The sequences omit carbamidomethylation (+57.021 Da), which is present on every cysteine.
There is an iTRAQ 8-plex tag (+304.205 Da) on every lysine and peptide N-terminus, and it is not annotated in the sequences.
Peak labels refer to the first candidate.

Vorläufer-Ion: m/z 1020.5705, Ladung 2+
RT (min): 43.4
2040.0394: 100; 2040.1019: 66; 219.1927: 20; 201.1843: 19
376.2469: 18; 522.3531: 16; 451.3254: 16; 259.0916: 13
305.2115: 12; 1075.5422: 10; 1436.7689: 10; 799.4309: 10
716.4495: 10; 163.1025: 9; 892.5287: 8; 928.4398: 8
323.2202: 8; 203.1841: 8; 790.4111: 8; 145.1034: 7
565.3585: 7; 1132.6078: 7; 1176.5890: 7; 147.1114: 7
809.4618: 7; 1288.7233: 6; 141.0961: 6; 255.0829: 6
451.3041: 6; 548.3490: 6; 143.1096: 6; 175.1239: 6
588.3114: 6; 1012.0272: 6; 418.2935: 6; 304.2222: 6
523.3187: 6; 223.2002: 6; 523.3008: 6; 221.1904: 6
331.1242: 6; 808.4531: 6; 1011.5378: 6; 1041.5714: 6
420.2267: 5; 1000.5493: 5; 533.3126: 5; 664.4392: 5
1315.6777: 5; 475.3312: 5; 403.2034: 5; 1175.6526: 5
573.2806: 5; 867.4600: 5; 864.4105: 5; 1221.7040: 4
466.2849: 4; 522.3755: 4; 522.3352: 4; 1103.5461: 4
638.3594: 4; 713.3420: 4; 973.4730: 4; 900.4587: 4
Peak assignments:
m/z 451.3254: y1+ +K
m/z 522.3531: y2+ +A
m/z 376.2469: b1+ +A
m/z 523.3187: b2+ +F
m/z 799.4309: b4+ +FE
m/z 1075.5422: b6+ +EF
m/z 1011.5378: prec-H2O++
m/z 1012.0272: prec-NH3++
m/z 2040.1019: prec+
m/z 305.2115: cleaved tag
Best match: AFFEEFSQLDAK (90%)
Mods: only the fixed ones
Molecular formula: C81[13C]14H142N20[15N]2O27
Intensity explained: 27%
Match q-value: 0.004
Precursor neutral mass: 2039.126 Da

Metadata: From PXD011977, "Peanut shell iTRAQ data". Species: Arachis hypogaea. Sample details: run type: fraction series; material: shell; extract: high-pH reversed-phase peptide fraction; itraq channels: mixed treatment conditions. Proteolysis was carried out with trypsin. Data were collected on TripleTOF 5600.